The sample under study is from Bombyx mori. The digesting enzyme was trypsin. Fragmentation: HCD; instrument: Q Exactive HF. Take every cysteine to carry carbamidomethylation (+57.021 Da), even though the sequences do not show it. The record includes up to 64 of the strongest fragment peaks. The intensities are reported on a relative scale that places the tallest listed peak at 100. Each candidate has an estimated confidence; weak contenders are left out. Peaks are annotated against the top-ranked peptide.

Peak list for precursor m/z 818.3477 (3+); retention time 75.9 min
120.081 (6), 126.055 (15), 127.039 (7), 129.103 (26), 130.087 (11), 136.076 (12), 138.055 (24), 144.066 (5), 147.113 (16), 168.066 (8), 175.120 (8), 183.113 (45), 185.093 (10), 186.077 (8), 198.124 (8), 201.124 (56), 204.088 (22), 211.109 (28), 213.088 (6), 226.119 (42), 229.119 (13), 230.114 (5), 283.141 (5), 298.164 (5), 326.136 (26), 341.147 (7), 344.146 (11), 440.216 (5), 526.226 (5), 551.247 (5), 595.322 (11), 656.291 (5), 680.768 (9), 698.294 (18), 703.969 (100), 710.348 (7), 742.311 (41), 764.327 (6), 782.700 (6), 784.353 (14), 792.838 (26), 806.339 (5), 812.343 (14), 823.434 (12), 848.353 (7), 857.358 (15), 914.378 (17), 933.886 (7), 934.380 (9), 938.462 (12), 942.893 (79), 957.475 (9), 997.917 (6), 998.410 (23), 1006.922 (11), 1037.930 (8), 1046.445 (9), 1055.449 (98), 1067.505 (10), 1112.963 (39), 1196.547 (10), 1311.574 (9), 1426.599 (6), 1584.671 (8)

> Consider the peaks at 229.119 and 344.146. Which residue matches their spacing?
A gap of 115.027 fits aspartate (D), residue mass 115.027.

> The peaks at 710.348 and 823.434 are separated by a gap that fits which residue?
Between the peaks lies a gap of 113.086, matching leucine or isoleucine (L/I), for which the residue mass is 113.084.

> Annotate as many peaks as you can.
147.113 → y1 +K
595.322 → y4 +RYE
298.164 → y4^2
710.348 → y5 +D
823.434 → y6 +L
938.462 → y7 +D
1067.505 → y8 +E
1196.547 → y9 +E
1311.574 → y10 +D
656.291 → y10^2
1426.599 → y11 +D
764.327 → y12^2 +T
1584.671 → y13 +G
792.838 → y13^2
857.358 → y14^2 +E
914.378 → y15^2 +N
942.893 → y16^2 +G
1006.922 → y17^2 +Q
1055.449 → y18^2 +P
703.969 → y18^3
1112.963 → y19^2 +D
742.311 → y19^3
229.119 → b2 +EV
344.146 → b3 +D
129.103 → y1-H2O
130.087 → y1-NH3
848.353 → y14-H2O^2
933.886 → y16-H2O^2
934.380 → y16-NH3^2
997.917 → y17-H2O^2
998.410 → y17-NH3^2
1046.445 → y18-H2O^2
211.109 → b2-H2O
326.136 → b3-H2O
551.247 → b5-H2O
201.124 → a2
812.343 → precursor-H2O^3
185.093 → int. DP-CO
198.124 → int. PQ-CO
213.088 → int. DP
226.119 → int. PQ
283.141 → int. PQG
341.147 → int. DPQ
440.216 → int. VDPQ
526.226 → int. PQGNE
136.076 → Y immonium

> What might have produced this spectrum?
{"EVDPQGNEGTDDEEDLDRYEK": "99%"}